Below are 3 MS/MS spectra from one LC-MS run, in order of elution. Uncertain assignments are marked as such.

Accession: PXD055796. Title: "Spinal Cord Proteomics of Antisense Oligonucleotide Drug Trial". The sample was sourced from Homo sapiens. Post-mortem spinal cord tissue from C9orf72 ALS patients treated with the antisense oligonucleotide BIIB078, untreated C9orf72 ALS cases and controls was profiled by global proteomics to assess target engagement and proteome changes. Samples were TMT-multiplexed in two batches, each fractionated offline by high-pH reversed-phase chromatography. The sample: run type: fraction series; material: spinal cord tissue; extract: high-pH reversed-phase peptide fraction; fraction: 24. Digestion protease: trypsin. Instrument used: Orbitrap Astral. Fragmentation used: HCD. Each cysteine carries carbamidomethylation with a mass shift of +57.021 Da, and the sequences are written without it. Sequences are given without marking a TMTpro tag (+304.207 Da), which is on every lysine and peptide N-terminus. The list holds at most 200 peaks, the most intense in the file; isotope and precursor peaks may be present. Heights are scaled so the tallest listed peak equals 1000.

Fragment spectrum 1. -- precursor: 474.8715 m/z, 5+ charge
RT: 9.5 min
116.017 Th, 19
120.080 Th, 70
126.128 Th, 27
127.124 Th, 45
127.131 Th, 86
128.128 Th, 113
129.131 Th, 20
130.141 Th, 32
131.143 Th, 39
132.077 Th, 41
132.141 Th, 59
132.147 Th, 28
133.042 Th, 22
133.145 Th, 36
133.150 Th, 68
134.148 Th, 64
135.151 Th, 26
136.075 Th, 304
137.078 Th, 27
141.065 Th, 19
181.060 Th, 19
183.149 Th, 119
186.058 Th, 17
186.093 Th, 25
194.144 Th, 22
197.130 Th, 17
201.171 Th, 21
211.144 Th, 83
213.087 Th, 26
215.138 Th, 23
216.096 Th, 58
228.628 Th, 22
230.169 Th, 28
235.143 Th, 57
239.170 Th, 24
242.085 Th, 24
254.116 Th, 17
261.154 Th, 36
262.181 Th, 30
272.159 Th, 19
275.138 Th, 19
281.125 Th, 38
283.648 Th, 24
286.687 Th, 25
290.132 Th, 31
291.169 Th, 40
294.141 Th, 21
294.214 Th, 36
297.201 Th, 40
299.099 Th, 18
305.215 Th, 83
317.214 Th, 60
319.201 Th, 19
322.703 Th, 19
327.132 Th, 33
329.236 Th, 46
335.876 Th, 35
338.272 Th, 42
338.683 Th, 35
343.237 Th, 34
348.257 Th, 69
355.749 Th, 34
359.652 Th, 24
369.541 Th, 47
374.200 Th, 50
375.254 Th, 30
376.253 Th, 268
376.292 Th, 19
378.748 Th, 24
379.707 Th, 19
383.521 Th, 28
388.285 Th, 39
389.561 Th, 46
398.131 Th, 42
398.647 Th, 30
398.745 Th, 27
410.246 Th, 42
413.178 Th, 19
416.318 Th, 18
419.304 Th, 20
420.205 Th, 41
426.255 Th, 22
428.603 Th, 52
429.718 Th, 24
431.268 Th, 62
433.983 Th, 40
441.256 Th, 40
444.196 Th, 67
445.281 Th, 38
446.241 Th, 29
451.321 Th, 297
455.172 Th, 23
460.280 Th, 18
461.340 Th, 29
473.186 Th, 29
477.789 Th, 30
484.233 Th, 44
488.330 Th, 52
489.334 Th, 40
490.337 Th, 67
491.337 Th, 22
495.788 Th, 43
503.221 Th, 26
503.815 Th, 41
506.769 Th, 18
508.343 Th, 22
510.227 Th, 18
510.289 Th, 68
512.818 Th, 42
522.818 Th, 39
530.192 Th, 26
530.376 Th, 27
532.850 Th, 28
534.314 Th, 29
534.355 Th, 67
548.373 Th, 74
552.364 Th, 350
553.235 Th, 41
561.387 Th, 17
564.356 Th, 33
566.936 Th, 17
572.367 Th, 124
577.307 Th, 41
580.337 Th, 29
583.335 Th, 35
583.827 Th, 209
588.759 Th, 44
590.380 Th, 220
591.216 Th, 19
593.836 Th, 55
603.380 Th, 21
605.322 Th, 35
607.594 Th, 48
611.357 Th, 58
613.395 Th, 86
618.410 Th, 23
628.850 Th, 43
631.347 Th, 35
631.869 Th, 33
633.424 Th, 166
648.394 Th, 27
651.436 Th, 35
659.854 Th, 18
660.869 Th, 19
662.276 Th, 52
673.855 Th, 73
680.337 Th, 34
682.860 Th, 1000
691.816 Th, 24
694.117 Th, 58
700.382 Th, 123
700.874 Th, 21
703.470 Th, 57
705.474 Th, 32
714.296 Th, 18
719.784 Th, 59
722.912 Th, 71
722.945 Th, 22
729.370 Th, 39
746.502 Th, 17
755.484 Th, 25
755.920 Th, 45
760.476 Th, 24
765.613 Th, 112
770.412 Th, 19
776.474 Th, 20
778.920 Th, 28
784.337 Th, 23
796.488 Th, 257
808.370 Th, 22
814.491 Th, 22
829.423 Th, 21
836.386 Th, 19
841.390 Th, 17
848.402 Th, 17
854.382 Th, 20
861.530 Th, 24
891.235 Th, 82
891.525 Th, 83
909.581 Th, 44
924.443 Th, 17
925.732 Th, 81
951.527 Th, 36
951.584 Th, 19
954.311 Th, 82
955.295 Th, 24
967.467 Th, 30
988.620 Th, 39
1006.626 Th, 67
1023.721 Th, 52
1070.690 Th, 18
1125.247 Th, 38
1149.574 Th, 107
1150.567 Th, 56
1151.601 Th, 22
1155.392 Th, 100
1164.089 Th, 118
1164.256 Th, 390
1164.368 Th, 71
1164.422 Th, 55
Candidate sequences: no peptide assigned
Observed mass: 2369.321 Da

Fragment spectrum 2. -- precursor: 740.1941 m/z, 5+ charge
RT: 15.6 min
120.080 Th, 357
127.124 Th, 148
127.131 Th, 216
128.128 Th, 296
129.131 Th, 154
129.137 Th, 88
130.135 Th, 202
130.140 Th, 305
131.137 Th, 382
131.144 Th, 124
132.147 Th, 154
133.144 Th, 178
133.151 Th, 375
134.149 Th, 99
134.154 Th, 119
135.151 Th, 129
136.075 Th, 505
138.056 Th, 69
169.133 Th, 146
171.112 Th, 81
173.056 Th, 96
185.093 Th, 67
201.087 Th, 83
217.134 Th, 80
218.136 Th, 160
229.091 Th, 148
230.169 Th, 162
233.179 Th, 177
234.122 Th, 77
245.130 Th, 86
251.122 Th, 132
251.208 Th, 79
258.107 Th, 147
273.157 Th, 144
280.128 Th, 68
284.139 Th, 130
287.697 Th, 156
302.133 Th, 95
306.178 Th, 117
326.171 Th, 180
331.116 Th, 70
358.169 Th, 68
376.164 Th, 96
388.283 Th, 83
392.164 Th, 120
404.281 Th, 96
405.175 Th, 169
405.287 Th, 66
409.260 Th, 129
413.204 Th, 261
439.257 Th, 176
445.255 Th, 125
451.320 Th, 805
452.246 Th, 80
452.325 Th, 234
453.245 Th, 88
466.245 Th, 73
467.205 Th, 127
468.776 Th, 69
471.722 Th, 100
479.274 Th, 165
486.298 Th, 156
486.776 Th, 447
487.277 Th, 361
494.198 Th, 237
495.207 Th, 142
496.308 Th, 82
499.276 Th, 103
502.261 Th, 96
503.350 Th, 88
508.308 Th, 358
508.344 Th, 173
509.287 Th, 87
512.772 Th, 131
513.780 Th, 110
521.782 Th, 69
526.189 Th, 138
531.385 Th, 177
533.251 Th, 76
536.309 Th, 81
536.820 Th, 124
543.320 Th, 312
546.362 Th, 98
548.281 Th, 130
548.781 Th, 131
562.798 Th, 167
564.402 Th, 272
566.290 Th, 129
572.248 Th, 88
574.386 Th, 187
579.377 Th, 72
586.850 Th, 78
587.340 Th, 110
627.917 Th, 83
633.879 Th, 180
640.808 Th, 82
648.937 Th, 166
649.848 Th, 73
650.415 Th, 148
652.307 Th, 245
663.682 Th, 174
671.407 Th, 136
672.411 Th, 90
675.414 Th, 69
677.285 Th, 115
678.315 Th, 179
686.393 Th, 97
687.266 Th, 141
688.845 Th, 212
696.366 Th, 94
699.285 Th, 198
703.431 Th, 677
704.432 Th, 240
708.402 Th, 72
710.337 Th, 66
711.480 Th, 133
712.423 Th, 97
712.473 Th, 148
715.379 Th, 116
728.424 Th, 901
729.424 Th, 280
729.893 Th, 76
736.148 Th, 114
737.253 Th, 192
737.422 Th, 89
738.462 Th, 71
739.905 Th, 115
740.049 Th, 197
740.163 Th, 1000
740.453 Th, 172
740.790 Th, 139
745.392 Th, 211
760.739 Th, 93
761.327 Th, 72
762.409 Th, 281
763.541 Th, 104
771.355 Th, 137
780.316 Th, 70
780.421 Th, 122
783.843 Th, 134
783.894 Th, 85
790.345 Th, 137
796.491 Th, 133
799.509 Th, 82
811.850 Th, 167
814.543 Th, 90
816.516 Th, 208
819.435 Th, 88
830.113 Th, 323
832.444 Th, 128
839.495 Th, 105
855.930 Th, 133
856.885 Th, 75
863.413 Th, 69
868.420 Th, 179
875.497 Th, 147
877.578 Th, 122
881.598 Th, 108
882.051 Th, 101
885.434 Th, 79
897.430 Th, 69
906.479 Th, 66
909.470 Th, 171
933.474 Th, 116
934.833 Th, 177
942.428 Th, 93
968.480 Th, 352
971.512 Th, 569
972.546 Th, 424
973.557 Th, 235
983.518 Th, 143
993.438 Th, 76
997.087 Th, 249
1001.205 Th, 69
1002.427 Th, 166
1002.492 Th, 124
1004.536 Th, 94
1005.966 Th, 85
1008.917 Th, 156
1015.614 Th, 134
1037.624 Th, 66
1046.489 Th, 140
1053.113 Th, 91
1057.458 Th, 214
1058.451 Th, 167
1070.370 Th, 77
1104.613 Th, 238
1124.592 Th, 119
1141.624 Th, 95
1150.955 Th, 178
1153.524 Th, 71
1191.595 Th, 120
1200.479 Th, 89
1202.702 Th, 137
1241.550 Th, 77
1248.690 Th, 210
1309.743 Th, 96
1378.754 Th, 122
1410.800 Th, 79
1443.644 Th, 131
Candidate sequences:
- VVAELQAGTCFINNYNVSPVELPFGGYK as its M+2 isotope (high, 90%)
PTMs: only the fixed ones
Calculated mass: 3693.9362 Da
Protein's organism: Homo sapiens
Observed mass: 3695.934 Da (M+2 peak)
Order not fixed by the main ion series: Q6-A7, G8-S18, P19-E21, G26-Y27
Peak identities: 451.32 -> y1, 671.41 -> y3, 728.42 -> y4, 875.50 -> y5, 972.55 -> y6, 486.78 -> y6++, 543.32 -> y7++, 1410.80 -> y10, 404.28 -> b1, 503.35 -> b2, 574.39 -> b3, 703.43 -> b4, 816.52 -> b5, 1015.61 -> b7, 326.17 -> internal PVE, 358.17 -> internal QAGT, 413.20 -> internal SPVE, 439.26 -> internal PVEL, 536.31 -> internal PVELP, 120.08 -> imm. F, 136.08 -> imm. Y, 127.12 -> reporter, 127.13 -> reporter, 128.13 -> reporter, 129.13 -> reporter, 129.14 -> reporter, 130.14 -> reporter, 130.14 -> reporter, 131.14 -> reporter, 131.14 -> reporter, 132.15 -> reporter, 133.14 -> reporter, 133.15 -> reporter, 134.15 -> reporter, 134.15 -> reporter, 135.15 -> reporter, 452.33 -> y1 13C, 487.28 -> y6++ 13C, 672.41 -> y3 13C, 704.43 -> b4 13C, 729.42 -> y4 13C, 973.56 -> y6 13C

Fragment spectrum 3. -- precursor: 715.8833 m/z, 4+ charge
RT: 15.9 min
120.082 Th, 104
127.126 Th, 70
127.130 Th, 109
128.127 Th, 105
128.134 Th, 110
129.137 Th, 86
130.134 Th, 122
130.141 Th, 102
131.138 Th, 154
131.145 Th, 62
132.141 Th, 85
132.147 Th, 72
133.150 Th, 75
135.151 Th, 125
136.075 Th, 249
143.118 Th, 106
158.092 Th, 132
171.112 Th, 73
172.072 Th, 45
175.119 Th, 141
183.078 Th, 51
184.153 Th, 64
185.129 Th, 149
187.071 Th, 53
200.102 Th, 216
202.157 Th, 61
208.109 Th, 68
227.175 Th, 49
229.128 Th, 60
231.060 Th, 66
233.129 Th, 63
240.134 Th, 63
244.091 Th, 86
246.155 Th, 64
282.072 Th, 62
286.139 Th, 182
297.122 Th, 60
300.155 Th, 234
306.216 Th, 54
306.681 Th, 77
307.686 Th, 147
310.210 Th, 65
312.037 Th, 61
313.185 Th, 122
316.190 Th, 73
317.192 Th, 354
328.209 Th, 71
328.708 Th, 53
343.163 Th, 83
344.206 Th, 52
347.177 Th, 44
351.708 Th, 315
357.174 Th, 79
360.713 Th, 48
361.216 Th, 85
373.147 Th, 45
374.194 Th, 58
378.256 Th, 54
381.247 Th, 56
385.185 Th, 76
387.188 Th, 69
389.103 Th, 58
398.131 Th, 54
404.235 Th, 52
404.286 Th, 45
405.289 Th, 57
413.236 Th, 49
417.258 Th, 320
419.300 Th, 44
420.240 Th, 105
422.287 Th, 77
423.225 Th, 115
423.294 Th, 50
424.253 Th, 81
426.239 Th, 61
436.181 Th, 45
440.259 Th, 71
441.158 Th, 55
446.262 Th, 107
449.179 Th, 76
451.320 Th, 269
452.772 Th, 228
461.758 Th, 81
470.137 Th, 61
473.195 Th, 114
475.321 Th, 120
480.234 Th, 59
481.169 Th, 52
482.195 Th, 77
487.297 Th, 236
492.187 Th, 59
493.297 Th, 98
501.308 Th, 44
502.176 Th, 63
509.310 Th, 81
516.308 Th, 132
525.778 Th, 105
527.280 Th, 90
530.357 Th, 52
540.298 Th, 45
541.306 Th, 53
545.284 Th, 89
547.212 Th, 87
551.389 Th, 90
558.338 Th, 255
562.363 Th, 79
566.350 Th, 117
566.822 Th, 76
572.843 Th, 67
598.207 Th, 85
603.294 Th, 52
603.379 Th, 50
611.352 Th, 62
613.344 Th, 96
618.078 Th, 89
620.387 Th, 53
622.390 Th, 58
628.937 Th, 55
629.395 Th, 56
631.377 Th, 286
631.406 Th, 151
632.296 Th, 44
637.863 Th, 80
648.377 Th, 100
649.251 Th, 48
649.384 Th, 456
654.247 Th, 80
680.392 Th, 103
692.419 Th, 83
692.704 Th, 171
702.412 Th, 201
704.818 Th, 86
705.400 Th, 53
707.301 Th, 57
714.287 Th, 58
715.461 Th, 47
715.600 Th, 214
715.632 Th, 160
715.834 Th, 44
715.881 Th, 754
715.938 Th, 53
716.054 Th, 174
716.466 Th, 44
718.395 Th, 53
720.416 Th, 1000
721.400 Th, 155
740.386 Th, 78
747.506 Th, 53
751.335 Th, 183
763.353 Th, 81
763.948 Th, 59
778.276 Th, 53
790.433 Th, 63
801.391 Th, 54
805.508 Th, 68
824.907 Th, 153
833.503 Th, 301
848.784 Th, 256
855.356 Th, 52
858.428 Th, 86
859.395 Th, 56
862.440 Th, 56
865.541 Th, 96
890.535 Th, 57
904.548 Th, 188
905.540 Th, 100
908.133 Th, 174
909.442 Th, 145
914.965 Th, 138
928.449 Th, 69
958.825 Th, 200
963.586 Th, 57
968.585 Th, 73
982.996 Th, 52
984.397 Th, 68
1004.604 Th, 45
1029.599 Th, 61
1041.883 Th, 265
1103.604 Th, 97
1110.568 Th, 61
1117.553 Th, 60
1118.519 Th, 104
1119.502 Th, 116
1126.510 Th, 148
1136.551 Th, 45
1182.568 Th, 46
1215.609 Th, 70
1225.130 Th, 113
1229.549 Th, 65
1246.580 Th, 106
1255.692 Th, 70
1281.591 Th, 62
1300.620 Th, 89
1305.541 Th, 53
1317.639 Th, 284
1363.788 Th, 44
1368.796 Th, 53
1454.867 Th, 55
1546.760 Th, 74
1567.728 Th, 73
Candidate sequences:
- AVSSAIAQLLGEVAQGN(-nh3)ENYAGIAAR (very low, 30%)
- AVSSAIAQLLGEVAQGNEN(-nh3)YAGIAAR (very low, 30%)
- AVSSAIAQLLGEVAQ(-nh3)GNENYAGIAAR (very low, 5%)
Observed mass: 2859.504 Da
Peak identities, taking the likeliest candidate: 175.12 -> y1, 246.16 -> y2, 317.19 -> y3, 487.30 -> y5, 558.34 -> y6, 721.40 -> y7, 1118.52 -> y11, 1246.58 -> y12, 1317.64 -> y13, 858.43 -> y17++, 914.97 -> y18++, 475.32 -> b2, 562.36 -> b3, 649.38 -> b4, 720.42 -> b5, 833.50 -> b6, 904.55 -> b7, 158.09 -> y1-NH3, 229.13 -> y2-NH3, 541.31 -> y6-NH3, 1229.55 -> y12-NH3, 631.38 -> b4-H2O, 702.41 -> b5-H2O, 805.51 -> a6, 715.88 -> prec++++, 286.14 -> internal GEV, 300.16 -> internal LGE, 313.19 -> internal IAQ, 357.17 -> internal GEVA, 398.13 -> internal GN(-nh3)EN, 136.08 -> imm. Y, 127.13 -> reporter, 127.13 -> reporter, 128.13 -> reporter, 128.13 -> reporter, 129.14 -> reporter, 130.13 -> reporter, 130.14 -> reporter, 131.14 -> reporter, 131.15 -> reporter, 132.14 -> reporter, 132.15 -> reporter, 133.15 -> reporter, 135.15 -> reporter